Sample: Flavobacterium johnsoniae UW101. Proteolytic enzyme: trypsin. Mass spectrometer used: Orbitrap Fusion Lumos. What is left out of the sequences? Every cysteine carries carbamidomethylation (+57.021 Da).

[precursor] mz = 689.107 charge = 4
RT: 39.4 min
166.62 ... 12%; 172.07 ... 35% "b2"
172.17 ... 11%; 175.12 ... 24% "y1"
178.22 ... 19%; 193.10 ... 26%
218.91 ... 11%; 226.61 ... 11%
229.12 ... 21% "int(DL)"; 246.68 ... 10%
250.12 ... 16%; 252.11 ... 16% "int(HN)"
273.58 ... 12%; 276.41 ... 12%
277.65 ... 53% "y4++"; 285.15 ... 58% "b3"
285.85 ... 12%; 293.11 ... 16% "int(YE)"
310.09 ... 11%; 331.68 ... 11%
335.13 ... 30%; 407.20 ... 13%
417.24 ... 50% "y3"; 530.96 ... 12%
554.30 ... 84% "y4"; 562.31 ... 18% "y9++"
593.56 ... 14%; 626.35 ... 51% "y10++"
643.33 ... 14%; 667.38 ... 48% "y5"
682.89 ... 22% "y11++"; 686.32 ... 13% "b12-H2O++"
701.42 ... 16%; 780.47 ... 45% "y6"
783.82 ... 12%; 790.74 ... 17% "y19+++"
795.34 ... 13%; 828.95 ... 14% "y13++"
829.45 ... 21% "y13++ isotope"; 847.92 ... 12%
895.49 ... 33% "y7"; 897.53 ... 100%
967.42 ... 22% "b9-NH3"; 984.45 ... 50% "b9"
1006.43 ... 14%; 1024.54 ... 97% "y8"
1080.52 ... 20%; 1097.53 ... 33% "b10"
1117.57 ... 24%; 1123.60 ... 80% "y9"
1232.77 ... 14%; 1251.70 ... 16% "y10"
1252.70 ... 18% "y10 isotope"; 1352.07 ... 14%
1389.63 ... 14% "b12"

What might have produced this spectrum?
NGLVHNYADLYELKVEDILHLER (very strong)